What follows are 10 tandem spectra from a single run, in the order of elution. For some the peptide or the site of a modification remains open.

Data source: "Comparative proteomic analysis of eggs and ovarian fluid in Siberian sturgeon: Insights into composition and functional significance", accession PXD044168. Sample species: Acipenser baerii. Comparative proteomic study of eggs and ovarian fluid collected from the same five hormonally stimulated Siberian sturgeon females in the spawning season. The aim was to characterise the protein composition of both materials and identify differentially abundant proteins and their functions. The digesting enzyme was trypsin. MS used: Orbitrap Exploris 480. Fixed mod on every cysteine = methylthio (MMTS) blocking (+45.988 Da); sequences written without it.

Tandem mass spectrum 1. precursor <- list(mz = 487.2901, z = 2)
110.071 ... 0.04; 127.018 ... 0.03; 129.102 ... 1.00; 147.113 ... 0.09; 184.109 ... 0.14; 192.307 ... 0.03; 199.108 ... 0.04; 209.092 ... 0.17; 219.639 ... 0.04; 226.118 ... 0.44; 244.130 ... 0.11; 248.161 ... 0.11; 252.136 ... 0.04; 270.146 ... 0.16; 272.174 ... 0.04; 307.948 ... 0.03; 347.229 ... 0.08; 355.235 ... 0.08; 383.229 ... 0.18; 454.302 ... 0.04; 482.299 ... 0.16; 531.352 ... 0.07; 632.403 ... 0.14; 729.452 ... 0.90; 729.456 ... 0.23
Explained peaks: 129.102 is y(1)-H2O | 147.113 is y(1) | 199.108 is PT internal | 226.118 is b(2)-H2O | 244.130 is b(2) | 248.161 is y(2) | 252.136 is PTA-H2O internal | 270.146 is PTA internal | 347.229 is y(3) | 383.229 is PTAI internal | 482.299 is PTAIV internal | 531.352 is y(5) | 632.403 is y(6) | 729.452 is y(7)
Possible peptides:
1) DKPTAIVTK picked at isotope +1 (confidence 0.99)

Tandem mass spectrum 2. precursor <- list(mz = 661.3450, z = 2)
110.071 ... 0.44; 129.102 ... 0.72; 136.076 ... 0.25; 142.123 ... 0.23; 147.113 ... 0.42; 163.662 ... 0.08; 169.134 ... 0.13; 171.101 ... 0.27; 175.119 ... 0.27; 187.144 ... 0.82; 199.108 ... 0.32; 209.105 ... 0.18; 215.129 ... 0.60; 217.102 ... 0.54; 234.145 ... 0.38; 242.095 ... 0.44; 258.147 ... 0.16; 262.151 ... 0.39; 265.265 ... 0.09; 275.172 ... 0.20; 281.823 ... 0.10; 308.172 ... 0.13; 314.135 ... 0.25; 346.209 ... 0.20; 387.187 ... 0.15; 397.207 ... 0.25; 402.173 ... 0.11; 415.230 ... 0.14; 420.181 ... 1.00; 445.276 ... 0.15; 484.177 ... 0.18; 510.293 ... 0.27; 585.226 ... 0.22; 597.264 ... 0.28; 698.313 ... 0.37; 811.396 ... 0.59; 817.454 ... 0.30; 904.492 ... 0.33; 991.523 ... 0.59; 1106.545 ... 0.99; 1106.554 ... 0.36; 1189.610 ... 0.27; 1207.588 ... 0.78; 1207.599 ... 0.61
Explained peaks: 110.071 is immonium H | 129.102 is y(1)-H2O | 136.076 is immonium Y | 147.113 is y(1) | 187.144 is a(2) | 234.145 is y(2) | 308.172 is GHL internal | 397.207 is y(3) | 510.293 is y(4) | 698.313 is b(7) | 811.396 is b(8) | 817.454 is y(7) | 904.492 is y(8) | 991.523 is y(9) | 1106.545 is y(10) | 1207.599 is y(11)
Possible peptides:
1) ITDSSGHLLYSK picked at isotope +1 (confidence 0.99)

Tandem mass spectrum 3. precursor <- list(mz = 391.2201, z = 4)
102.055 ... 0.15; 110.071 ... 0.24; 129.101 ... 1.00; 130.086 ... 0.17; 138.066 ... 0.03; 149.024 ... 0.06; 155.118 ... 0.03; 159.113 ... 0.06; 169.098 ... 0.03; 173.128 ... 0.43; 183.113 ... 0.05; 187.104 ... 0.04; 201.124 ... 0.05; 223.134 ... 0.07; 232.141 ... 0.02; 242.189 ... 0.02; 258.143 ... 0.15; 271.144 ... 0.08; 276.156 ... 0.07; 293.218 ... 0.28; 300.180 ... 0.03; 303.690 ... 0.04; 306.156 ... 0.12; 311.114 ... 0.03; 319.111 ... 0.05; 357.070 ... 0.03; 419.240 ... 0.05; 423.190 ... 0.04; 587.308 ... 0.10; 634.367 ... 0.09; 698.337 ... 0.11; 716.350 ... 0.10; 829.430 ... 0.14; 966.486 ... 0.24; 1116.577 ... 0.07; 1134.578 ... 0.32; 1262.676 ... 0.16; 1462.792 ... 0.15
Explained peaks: 102.055 is immonium E | 110.071 is immonium H | 129.101 is y(1)-H2O | 130.086 is y(1)-NH3 | 159.113 is a(2) | 169.098 is b(2)-H2O | 173.128 is SL-CO internal | 183.113 is SL-H2O internal | 201.124 is SL internal | 242.189 is LK internal | 258.143 is y(2)-H2O | 276.156 is y(2) | 306.156 is PAH internal | 419.240 is PAHI internal | 587.308 is y(5) | 698.337 is y(6)-H2O | 716.350 is y(6) | 829.430 is y(7) | 966.486 is y(8) | 1116.577 is y(10)-H2O | 1134.578 is y(10) | 1262.676 is y(11) | 1462.792 is y(13)
Possible peptides:
1) VSLKPAHIEE(-h2o)SLEK (confidence 0.45)
2) VSLKPAHIEES(-h2o)LEK (confidence 0.40)

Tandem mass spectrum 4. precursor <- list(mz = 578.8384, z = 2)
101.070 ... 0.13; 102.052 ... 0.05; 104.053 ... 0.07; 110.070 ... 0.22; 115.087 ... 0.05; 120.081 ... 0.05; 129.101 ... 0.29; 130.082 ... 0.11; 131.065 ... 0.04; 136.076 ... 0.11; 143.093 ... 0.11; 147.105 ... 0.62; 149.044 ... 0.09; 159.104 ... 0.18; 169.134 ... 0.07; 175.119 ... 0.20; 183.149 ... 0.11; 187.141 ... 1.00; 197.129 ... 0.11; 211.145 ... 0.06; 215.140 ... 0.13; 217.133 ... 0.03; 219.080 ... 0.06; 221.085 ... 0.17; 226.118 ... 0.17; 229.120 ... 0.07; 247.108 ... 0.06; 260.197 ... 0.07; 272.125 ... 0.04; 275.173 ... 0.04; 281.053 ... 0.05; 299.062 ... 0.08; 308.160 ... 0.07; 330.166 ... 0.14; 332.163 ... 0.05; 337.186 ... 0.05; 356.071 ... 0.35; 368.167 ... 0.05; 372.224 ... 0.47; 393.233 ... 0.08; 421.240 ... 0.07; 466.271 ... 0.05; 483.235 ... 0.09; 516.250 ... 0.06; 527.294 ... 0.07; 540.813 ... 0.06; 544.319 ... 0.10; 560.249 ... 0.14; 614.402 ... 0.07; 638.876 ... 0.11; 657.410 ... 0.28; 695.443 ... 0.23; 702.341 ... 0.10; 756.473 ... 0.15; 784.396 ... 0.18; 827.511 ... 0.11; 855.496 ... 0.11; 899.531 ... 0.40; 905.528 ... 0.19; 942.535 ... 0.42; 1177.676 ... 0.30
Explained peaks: 175.119 is y(1) | 187.141 is a(2) | 197.129 is b(2)-H2O | 215.140 is b(2) | 330.166 is b(3) | 527.294 is y(4)-NH3 | 544.319 is y(4) | 657.410 is y(5) | 756.473 is y(6) | 827.511 is y(7) | 942.535 is y(8)
Possible peptides:
1) TIDAVIK(carb)TPR (confidence 0.90)

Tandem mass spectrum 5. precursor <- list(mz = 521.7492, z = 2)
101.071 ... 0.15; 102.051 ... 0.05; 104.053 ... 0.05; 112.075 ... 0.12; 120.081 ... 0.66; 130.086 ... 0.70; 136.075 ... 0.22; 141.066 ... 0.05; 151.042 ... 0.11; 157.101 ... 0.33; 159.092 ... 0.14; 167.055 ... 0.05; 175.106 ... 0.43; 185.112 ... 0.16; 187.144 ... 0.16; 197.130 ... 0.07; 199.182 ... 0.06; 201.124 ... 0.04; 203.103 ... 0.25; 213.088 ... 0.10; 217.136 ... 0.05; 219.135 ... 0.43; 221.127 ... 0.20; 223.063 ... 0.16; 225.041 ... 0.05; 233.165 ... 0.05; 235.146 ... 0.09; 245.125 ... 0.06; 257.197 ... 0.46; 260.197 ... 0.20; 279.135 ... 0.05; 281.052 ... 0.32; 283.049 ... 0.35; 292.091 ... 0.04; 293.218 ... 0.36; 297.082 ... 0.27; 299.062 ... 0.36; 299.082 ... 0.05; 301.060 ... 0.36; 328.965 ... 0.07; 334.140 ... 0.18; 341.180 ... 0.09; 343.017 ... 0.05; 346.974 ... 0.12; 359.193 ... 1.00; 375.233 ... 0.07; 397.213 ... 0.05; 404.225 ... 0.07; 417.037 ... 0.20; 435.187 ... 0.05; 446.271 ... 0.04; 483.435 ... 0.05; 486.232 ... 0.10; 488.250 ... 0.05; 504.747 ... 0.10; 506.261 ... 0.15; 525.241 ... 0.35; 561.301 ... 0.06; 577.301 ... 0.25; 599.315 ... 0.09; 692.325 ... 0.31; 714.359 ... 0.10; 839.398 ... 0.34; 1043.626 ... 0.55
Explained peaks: 120.081 is immonium F | 130.086 is y(1)-NH3 | 175.106 is a(2) | 203.103 is b(2) | 334.140 is FDA internal | 341.180 is y(3)-H2O | 359.193 is y(3) | 435.187 is TFDA internal | 488.250 is y(4)-H2O | 506.261 is y(4) | 577.301 is y(5) | 692.325 is y(6) | 839.398 is y(7)
Possible peptides:
1) TTFDAFPDK picked at isotope +1 (confidence 0.99)

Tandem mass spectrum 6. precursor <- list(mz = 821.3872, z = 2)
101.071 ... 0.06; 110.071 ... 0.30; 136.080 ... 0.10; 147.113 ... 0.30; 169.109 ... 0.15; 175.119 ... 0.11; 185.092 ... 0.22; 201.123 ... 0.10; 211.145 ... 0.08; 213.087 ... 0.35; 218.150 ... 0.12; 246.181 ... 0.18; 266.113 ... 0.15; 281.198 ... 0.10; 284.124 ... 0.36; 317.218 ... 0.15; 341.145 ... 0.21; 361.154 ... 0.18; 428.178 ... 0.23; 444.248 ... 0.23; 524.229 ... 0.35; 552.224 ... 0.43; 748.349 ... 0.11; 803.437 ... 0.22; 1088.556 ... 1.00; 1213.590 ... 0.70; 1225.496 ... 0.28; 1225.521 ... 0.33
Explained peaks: 147.113 is y(1) | 185.092 is a(2) | 201.123 is y(2)-NH3 | 213.087 is b(2) | 218.150 is y(2) | 266.113 is b(3)-H2O | 284.124 is b(3) | 341.145 is b(4) | 428.178 is b(5) | 444.248 is y(4)
Possible peptides:
1) DPAGSPLWEENPEAK picked at isotope +2 (confidence 0.90)
2) DPAGSPLWEEN(deam)PEAK picked at isotope +1 (confidence 0.05)

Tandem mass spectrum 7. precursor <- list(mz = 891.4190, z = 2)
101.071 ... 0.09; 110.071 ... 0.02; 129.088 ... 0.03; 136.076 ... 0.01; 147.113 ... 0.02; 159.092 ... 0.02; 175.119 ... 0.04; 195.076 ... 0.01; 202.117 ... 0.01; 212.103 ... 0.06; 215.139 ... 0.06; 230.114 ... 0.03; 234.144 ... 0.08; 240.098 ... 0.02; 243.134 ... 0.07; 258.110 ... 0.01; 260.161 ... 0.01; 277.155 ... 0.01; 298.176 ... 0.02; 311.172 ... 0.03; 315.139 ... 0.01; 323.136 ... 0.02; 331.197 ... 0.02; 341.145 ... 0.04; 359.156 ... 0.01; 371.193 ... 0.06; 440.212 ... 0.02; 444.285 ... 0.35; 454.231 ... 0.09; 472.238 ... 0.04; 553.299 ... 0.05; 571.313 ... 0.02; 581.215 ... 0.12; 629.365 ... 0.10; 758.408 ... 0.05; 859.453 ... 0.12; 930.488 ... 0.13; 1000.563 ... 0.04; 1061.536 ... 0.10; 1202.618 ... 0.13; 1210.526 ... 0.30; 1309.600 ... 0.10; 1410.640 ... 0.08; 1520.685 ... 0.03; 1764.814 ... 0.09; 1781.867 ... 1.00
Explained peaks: 101.071 is immonium Q | 147.113 is y(1) | 212.103 is QT-H2O internal | 215.139 is a(2) | 230.114 is QT internal | 234.144 is y(2) | 240.098 is EQ-H2O internal | 243.134 is b(2) | 258.110 is EQ internal | 298.176 is PLS internal | 341.145 is EQT-H2O internal | 359.156 is EQT internal | 371.193 is b(3) | 444.285 is y(4) | 454.231 is b(4)-H2O | 472.238 is b(4) | 553.299 is b(5)-H2O | 571.313 is b(5) | 629.365 is y(6) | 758.408 is y(7) | 859.453 is y(8) | 930.488 is y(9) | 1061.536 is y(10) | 1210.526 is y(11) | 1309.600 is y(12) | 1410.640 is y(13) | 1520.685 is y(14)-H2O
Possible peptides:
1) LEQTVCMATEGQPLSK picked at isotope +1 (confidence 0.99)

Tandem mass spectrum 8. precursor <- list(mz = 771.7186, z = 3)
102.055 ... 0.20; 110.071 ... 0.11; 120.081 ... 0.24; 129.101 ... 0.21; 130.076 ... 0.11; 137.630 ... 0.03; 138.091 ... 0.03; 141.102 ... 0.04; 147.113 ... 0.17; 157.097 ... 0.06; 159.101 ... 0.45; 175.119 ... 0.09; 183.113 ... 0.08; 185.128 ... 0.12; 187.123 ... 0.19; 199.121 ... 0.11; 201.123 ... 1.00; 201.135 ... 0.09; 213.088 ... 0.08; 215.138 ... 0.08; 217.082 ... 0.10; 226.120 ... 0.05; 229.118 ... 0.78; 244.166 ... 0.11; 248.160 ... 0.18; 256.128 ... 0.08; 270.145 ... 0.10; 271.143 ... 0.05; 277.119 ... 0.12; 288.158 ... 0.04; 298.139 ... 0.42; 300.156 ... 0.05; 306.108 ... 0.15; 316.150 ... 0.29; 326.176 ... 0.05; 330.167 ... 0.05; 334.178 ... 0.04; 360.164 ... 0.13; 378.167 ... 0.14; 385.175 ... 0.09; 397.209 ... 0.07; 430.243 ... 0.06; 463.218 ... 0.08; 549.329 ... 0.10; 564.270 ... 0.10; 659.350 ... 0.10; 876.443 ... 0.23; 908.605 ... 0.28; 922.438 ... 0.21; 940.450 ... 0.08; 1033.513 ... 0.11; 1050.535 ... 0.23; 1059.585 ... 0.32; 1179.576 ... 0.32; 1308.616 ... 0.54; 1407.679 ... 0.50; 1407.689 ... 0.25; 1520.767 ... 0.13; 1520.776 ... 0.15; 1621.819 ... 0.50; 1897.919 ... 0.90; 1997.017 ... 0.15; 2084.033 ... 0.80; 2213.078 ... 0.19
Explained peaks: 102.055 is immonium E | 120.081 is immonium F | 129.101 is y(1)-H2O | 147.113 is y(1) | 201.123 is a(2) | 215.138 is TI internal | 217.082 is ES internal | 229.118 is b(2) | 248.160 is y(2) | 277.119 is FE internal | 288.158 is a(3) | 298.139 is b(3)-H2O | 316.150 is b(3) | 334.178 is SVF internal | 378.167 is FET internal | 397.209 is b(4)-H2O | 463.218 is ESVF internal | 549.329 is y(5) | 922.438 is y(8) | 1033.513 is y(9)-NH3 | 1050.535 is y(9) | 1179.576 is y(10) | 1308.616 is y(11) | 1407.689 is y(12) | 1520.767 is y(13) | 1621.819 is y(14) | 1897.919 is y(16) | 1997.017 is y(17) | 2084.033 is y(18) | 2213.078 is y(19)
Possible peptides:
1) VESVFETIVEEKDEESTLTK picked at isotope +1 (confidence 0.99)

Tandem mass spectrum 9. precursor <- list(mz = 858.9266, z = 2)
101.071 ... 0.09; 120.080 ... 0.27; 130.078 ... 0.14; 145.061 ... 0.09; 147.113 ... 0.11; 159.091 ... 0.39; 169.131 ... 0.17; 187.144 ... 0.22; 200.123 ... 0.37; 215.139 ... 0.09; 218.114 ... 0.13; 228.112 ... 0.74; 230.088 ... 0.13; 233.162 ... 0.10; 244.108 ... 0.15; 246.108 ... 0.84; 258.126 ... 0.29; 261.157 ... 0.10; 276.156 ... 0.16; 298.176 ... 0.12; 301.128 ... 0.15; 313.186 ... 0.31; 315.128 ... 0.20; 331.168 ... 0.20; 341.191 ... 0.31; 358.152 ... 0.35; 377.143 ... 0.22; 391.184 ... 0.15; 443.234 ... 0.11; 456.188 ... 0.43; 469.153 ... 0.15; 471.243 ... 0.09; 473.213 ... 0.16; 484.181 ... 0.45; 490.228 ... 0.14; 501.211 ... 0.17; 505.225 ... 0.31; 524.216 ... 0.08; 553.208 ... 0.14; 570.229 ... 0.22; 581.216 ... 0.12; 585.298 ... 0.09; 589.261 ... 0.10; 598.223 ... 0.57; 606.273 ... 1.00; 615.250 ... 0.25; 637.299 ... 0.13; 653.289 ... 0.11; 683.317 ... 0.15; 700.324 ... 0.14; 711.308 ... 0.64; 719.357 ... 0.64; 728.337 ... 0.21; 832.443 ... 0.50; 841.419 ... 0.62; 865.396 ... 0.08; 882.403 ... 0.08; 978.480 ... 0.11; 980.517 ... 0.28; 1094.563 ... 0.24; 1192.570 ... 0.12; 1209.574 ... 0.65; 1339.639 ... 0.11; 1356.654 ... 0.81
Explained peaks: 120.080 is immonium F | 145.061 is b(2) | 147.113 is y(1) | 218.114 is a(3) | 246.108 is b(3) | 276.156 is y(2) | 391.184 is y(3) | 505.225 is y(4) | 606.273 is y(5) | 719.357 is y(6) | 832.443 is y(7) | 1209.574 is y(10) | 1356.654 is y(11)
Possible peptides:
1) SGTIFDN(deam)FLITNDEK picked at isotope +2 (confidence 0.50)
2) SGTIFDNFLITNDEK picked at isotope +3 (confidence 0.35)

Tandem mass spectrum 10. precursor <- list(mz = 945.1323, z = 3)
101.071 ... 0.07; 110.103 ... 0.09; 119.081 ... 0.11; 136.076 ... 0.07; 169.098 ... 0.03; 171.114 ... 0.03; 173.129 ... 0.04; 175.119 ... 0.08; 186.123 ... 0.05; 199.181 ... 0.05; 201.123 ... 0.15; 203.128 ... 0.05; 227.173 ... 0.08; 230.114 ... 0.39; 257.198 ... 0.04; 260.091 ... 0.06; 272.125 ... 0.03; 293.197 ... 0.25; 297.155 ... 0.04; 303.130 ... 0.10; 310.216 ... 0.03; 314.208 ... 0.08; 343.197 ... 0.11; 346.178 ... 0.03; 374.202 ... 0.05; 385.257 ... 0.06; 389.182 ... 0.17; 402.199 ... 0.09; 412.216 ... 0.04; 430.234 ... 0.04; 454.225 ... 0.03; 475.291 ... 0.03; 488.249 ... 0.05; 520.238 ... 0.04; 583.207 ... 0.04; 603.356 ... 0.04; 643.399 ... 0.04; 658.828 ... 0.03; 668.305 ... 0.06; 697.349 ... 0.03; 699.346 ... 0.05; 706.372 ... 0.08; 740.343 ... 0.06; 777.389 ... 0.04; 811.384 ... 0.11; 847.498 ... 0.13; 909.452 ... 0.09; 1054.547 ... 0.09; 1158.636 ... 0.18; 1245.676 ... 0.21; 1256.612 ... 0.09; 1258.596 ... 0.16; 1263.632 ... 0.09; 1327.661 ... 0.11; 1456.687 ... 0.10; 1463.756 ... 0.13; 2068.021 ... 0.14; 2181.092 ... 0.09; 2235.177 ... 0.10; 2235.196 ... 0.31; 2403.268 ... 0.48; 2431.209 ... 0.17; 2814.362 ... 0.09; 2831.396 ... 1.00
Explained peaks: 136.076 is immonium Y | 175.119 is y(1) | 303.130 is b(3) | 374.202 is a(4) | 385.257 is y(3) | 402.199 is b(4) | 520.238 is y(9)-NH3^2 | 1256.612 is y(11) | 1263.632 is b(12) | 1327.661 is y(12) | 1456.687 is y(13) | 2068.021 is y(19) | 2181.092 is y(20) | 2431.209 is y(22)
Possible peptides:
1) TSNVYSLGDVLNIEASIDGTNHM(ox)PLR picked at isotope +1 (confidence 0.85)